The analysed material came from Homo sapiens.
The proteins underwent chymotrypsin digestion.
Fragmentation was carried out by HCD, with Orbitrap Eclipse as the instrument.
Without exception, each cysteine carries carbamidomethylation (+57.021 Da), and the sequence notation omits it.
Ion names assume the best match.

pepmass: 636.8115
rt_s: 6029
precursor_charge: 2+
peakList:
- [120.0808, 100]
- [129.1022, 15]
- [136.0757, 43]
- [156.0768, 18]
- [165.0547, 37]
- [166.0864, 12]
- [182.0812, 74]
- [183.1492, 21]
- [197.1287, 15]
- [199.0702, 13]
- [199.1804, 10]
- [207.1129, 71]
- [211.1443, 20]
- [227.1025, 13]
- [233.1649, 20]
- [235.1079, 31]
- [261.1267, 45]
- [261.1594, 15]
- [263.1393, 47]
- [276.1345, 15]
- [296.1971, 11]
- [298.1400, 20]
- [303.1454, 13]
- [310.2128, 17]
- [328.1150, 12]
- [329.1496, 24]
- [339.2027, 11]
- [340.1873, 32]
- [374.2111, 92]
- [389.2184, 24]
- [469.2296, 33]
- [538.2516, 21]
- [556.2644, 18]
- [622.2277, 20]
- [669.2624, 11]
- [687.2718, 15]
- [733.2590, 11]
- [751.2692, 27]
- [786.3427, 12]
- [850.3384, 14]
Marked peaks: {"y1+ +Y": 182.0812, "y2+ +F": 329.1496, "b2+ +IF": 261.1594, "b3+ +Q": 389.2184, "a2+": 233.1649, "internal QPI": 339.2027, "internal PIE": 340.1873, "internal PIEE": 469.2296, "internal PIEES": 556.2644, "imm. F": 120.0808, "imm. Y": 136.0757}
Interpretation: IFQPIEESFY - 0.90
Precursor error: +0.8 ppm
Matched intensity: 37%
Bonds covered: 4 of 9
Source protein: Man(5)GlcNAc(2)-PP-dolichol translocation protein RFT1 (RFT1, Q96AA3)
Position in protein: 292-301